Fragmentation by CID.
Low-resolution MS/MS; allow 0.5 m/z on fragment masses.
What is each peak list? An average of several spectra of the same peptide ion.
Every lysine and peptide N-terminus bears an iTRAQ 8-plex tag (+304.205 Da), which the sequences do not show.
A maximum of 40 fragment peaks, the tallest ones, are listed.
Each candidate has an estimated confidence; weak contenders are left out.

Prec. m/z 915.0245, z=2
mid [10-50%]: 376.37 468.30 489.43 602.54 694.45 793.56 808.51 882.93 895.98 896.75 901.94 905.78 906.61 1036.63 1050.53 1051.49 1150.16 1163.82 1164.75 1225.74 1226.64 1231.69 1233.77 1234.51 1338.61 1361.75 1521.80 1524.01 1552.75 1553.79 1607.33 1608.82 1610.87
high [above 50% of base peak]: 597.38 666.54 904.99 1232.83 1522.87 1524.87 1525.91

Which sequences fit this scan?
YEPVWAIGTGK (prob. 0.99)

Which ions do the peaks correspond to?
- 597.38: b2
- 1232.83: y9
- 666.54: y4
- 1050.53: b6
- 1361.75: y10
- 1163.82: b7
- 468.30: b1
- 793.56: b4
- 1036.63: y7
- 1233.77: y9+i
- 1051.49: b6+i
- 1164.75: b7+i
- 694.45: b3

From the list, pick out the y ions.
y4, y7, y9 and y10.